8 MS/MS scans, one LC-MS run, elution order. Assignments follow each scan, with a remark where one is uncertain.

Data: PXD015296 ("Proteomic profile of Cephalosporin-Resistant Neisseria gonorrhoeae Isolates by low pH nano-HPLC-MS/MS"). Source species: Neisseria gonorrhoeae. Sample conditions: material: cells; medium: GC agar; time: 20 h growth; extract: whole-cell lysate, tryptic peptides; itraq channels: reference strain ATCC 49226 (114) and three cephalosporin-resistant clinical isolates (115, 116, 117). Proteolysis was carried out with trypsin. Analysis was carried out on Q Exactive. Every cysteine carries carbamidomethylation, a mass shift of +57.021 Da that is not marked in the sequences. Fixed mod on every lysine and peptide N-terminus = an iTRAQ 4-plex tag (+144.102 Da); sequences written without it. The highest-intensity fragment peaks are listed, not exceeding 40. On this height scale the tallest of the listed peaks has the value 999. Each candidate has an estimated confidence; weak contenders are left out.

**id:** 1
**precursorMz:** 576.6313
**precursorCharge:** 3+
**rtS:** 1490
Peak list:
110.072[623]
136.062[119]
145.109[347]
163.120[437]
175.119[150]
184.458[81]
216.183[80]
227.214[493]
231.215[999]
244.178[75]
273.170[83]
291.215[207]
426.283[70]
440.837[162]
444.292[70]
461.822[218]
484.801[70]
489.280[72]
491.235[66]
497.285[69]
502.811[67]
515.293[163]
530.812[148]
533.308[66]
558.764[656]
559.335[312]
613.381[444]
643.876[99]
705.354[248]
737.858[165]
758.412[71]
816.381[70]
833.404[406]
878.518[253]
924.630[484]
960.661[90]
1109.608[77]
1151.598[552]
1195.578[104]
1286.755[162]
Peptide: VSTTPGAHQESNSIR - 0.99
Modifications: only the fixed ones; Chemical formula: C68[13C]3H118N23[15N]O26; Calculated monoisotopic mass: 1726.8720 Da; Matched intensity: 28%; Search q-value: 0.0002; Neutral mass: 1726.872 Da; Order not shown by the fragments: S2-T4, P5-A7, E10-S11, N12-I14
Peak identities: y_1+ at 175.119; y_4+ at 489.280; y_6+ at 705.354; y_7+ at 833.404; y_11+ at 1195.578; b_1+ at 244.178; b_4+ at 533.308; b_7+ at 758.412; y_7-NH3+ at 816.381; b_4-H2O+ at 515.293; a_1+ at 216.183; internal PGAHQ at 491.235; imm. H at 110.072; cleaved tag at 145.109

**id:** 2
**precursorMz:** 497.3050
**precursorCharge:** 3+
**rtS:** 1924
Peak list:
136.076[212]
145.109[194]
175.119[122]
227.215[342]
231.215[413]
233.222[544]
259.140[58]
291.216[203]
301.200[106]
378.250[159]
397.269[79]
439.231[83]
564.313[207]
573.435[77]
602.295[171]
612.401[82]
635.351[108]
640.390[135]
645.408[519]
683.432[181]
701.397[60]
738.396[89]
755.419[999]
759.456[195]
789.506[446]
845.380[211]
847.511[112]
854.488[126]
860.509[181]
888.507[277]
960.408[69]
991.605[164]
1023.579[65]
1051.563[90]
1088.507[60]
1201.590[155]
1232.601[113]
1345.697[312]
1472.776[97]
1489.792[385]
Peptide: LAGVTDPEKK - 0.60
Neutral mass: 1488.893 Da
Peak identities: y_1+ at 291.216; y_4+ at 789.506; b_6+ at 701.397; cleaved tag at 145.109
Probable second peptide in the scan: LKDNEYYTR (3+, m/z 497.27): y_1+ at 175.119; y_3+ at 439.231; y_4+ at 602.295; b_4+ at 759.456; y_6+ at 845.380; b_5+ at 888.507; y_7+ at 960.408; b_6+ at 1051.563; y_8+ at 1232.601

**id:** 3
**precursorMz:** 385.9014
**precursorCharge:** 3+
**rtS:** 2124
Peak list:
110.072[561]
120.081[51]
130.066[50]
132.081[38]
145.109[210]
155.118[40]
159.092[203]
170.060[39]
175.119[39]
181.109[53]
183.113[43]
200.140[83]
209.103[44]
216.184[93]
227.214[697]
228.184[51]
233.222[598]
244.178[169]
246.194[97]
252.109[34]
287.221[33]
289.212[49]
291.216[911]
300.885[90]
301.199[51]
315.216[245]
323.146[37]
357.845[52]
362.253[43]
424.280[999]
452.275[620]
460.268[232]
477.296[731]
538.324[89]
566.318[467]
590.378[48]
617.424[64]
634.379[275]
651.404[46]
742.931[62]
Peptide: VAHNIWK - 0.99
Modifications: only the fixed ones; Chemical formula: C49[13C]6H86N14[15N]2O11; Calculated monoisotopic mass: 1154.6804 Da; Matched intensity: 69%; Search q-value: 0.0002; Neutral mass: 1154.682 Da; Order not shown by the fragments: none
Peak identities: y_1+ at 291.216; y_2+ at 477.296; y_3+ at 590.378; b_1+ at 244.178; b_2+ at 315.216; b_3+ at 452.275; b_4+ at 566.318; y_2-NH3+ at 460.268; a_1+ at 216.184; a_2+ at 287.221; a_3+ at 424.280; a_4+ at 538.324; internal AH-CO at 181.109; internal AH at 209.103; internal HN at 252.109; internal AHN at 323.146; imm. H at 110.072; imm. W at 159.092; cleaved tag at 145.109

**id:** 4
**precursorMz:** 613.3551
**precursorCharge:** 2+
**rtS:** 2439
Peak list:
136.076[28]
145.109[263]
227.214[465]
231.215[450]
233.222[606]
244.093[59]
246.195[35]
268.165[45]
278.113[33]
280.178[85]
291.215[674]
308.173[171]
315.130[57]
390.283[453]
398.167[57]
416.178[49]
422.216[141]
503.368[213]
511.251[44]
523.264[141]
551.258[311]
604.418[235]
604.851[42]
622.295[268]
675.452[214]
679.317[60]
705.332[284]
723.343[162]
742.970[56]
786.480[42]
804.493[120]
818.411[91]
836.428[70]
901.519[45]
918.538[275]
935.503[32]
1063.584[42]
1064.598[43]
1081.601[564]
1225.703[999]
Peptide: YNEATLVK - 0.99
Modifications: only the fixed ones; Chemical formula: C50[13C]6H92N12[15N]2O16; Calculated monoisotopic mass: 1224.6958 Da; Matched intensity: 68%; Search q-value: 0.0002; Neutral mass: 1224.696 Da; Order not shown by the fragments: none
Peak identities: y_1+ at 291.215; y_2+ at 390.283; y_3+ at 503.368; y_4+ at 604.418; y_5+ at 675.452; y_6+ at 804.493; y_7+ at 918.538; b_1+ at 308.173; b_2+ at 422.216; b_3+ at 551.258; b_4+ at 622.295; b_5+ at 723.343; b_6+ at 836.428; b_7+ at 935.503; y_6-H2O+ at 786.480; y_7-NH3+ at 901.519; b_5-H2O+ at 705.332; b_6-H2O+ at 818.411; a_1+ at 280.178; a_3+ at 523.264; p+ at 1225.703; internal NE at 244.093; internal NEA at 315.130; internal NEAT at 416.178; imm. Y at 136.076; cleaved tag at 145.109

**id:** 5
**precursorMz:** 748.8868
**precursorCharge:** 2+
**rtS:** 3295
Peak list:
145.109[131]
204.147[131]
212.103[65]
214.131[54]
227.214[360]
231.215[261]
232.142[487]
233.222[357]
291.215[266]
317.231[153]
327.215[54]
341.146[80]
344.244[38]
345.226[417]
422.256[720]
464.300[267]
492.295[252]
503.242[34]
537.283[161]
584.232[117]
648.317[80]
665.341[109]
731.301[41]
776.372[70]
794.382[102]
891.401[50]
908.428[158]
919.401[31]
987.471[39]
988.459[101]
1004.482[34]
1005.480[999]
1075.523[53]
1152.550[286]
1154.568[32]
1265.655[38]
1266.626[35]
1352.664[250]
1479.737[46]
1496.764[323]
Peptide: SIFPNEQDMK - 0.99
Modifications: only the fixed ones; Chemical formula: C60[13C]6H105N15[15N]2O20S; Calculated monoisotopic mass: 1495.7584 Da; Matched intensity: 78%; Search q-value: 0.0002; Neutral mass: 1495.759 Da; Order not shown by the fragments: none
Peak identities: y_1+ at 291.215; y_2+ at 422.256; y_3+ at 537.283; y_4+ at 665.341; y_5+ at 794.382; y_6+ at 908.428; y_7+ at 1005.480; y_7++ at 503.242; y_8+ at 1152.550; b_1+ at 232.142; b_2+ at 345.226; b_3+ at 492.295; b_8+ at 1075.523; y_4-NH3+ at 648.317; y_5-H2O+ at 776.372; y_6-NH3+ at 891.401; y_7-H2O+ at 987.471; y_7-NH3+ at 988.459; b_2-H2O+ at 327.215; a_1+ at 204.147; a_2+ at 317.231; a_3+ at 464.300; p+ at 1496.764; internal PN at 212.103; internal PNE at 341.146; internal PNEQD at 584.232; cleaved tag at 145.109

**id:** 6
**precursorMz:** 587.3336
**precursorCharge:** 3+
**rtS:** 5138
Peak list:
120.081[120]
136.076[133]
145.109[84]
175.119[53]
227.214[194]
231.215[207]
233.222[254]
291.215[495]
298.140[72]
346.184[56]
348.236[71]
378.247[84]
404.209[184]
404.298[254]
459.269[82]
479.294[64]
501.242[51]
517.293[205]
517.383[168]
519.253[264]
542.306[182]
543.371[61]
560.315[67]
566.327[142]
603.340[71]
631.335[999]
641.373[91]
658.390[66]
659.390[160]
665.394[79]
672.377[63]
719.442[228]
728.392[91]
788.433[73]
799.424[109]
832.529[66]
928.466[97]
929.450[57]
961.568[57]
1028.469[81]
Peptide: MQLNPAEISDLIK - 0.99
Modifications: only the fixed ones; Chemical formula: C72[13C]6H134N18[15N]2O23S; Calculated monoisotopic mass: 1758.9793 Da; Matched intensity: 54%; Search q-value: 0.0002; Protein: ATP synthase subunit alpha (atpA, Q5F4Z2); Taxon: Neisseria gonorrhoeae; Neutral mass: 1758.979 Da; Order not shown by the fragments: M1-Q2, S9-D10
Peak identities: y_1+ at 291.215; y_2+ at 404.298; y_3+ at 517.383; y_5+ at 719.442; y_6+ at 832.529; y_7+ at 961.568; b_2+ at 404.209; b_3+ at 517.293; b_4+ at 631.335; b_5+ at 728.392; b_6+ at 799.424; b_7+ at 928.466; a_4+ at 603.340; internal PAE at 298.140; cleaved tag at 145.109

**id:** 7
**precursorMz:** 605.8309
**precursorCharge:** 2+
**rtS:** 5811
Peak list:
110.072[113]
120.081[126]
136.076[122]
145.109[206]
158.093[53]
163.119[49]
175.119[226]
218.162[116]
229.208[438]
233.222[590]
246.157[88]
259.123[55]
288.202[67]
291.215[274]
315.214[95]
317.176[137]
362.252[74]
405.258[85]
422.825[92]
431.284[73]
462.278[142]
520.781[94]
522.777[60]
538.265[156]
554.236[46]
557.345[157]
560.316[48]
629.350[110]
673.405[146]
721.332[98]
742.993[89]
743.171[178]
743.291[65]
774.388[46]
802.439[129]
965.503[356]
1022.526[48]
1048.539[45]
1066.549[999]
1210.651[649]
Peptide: TYEIQASVR - 0.99
Modifications: only the fixed ones; Chemical formula: C50[13C]3H87N14[15N]O17; Calculated monoisotopic mass: 1209.6475 Da; Matched intensity: 34%; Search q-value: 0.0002; Protein: Large ribosomal subunit protein bL25 (rplY, Q5F9F4); Taxon: Neisseria gonorrhoeae; Neutral mass: 1209.647 Da; Order not shown by the fragments: Q5-V8
Peak identities: y_1+ at 175.119; y_5+ at 560.316; y_6+ at 673.405; y_7+ at 802.439; y_8+ at 965.503; b_1+ at 246.157; b_3+ at 538.265; y_1-NH3+ at 158.093; a_1+ at 218.162; p+ at 1210.651; imm. Y at 136.076; cleaved tag at 145.109

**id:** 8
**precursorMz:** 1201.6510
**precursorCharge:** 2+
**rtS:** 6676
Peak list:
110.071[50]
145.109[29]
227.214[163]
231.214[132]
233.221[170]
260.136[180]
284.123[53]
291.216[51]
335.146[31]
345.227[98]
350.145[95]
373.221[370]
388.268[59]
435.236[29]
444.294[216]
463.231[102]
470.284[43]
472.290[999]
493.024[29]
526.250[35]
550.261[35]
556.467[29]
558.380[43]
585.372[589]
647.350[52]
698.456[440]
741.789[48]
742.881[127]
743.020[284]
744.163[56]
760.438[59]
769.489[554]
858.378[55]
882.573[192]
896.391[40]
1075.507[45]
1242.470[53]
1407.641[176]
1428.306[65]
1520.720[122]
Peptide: DLVILAILPDHISPADLEENA - 0.90
Modifications: only the fixed ones; Chemical formula: C105[13C]3H176N25[15N]O35; Calculated monoisotopic mass: 2401.2862 Da; Matched intensity: 74%; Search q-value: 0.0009; Neutral mass: 2401.287 Da; Order not shown by the fragments: P9-S13, P14-A21
Peak identities: y_8+ at 858.378; y_13+ at 1407.641; y_14+ at 1520.720; b_1+ at 260.136; b_2+ at 373.221; b_3+ at 472.290; b_4+ at 585.372; b_5+ at 698.456; b_6+ at 769.489; b_7+ at 882.573; a_2+ at 345.227; a_3+ at 444.294; internal PAD at 284.123; internal PDH at 350.145; internal HISP at 435.236; internal LPDH at 463.231; internal PADLE at 526.250; internal PDHIS at 550.261; imm. H at 110.071; cleaved tag at 145.109